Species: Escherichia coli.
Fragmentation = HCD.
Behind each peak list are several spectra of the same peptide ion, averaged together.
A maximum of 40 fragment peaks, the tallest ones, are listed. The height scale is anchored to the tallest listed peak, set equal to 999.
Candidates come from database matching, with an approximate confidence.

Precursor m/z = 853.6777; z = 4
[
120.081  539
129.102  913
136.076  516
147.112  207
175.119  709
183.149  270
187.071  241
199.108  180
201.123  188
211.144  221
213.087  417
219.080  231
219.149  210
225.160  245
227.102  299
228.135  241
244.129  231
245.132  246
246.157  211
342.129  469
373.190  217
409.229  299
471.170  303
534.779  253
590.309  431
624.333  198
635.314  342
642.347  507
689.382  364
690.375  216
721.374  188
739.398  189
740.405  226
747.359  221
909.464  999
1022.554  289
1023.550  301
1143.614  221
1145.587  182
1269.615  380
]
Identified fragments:
ion	m/z
y1+	175.119
y2+	246.157
y11+	1269.615
y11++	635.314
b2+	219.080
int(PDE)	342.129
imm. F	120.081
imm. Y	136.076
First choice: M(ox)AEQSLEAGHYSLVVLDLGLPDEDGLHFLAR
Estimated confidence: tentative, 60%
Other possibilities: anything else (tentative, 40%)